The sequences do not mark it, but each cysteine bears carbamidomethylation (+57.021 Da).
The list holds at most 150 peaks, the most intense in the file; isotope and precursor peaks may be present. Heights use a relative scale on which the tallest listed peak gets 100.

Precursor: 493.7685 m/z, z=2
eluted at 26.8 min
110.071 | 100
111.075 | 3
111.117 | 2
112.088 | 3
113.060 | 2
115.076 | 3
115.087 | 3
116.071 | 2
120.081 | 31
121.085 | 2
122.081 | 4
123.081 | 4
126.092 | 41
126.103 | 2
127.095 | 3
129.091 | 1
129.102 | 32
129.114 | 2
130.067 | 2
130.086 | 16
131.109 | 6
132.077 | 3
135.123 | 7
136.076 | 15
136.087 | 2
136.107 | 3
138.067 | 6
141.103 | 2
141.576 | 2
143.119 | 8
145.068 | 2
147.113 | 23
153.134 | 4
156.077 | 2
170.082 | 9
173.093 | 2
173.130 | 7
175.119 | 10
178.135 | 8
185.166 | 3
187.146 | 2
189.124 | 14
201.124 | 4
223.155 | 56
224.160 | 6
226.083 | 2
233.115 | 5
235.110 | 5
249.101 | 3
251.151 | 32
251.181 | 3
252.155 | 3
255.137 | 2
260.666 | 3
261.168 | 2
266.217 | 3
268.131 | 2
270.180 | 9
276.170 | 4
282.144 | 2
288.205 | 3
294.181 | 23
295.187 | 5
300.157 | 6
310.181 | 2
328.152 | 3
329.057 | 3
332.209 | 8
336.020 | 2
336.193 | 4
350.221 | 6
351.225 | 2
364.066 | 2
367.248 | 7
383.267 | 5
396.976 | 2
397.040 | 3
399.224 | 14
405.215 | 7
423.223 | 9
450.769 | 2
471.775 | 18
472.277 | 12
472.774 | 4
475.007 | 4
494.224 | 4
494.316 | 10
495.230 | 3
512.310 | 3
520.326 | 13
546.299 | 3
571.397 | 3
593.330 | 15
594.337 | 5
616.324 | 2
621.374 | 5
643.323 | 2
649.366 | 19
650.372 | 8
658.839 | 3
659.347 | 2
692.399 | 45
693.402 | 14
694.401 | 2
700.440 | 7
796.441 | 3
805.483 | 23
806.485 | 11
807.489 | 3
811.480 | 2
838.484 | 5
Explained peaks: imm(H) (110.07) | imm(H) 13C (111.08) | imm(F) (120.08) | imm(F) 13C (121.09) | y1-H2O (129.10) | y1-NH3 (130.09) | y1 (147.11) | a2 (223.16) | a2 13C (224.16) | b2 (251.15) | b2 13C (252.16) | y2-H2O (276.17) | y2 (294.18) | y2 13C (295.19) | b3-H2O (332.21) | b3 (350.22) | b3 13C (351.23) | y3-H2O (405.22) | y3 (423.22) | b4-H2O (546.30)
Peptide call: HIVK[Malonyl]EFK
Assignment confidence: 0.95
Other contenders: n/a
Modified residues: malonylation on K4
Calculated monoisotopic mass: 985.5233 Da
Intensity explained: 41%
Bond coverage: 5 of 6
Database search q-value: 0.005
Protein's organism: Mus musculus
Precursor neutral mass: 985.522 Da

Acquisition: The sample was obtained from Mus musculus. Experimental condition: material: liver; genotype: Acsf3 knockdown (sh-Acsf3); time: 21 hour; extract: anti-malonyl-lysine antibody enrichment; spike-in: heavy SILAC liver reference mix. Enzymatic digestion was performed using trypsin. Fragmentation by HCD; spectra measured on Orbitrap Exploris 480.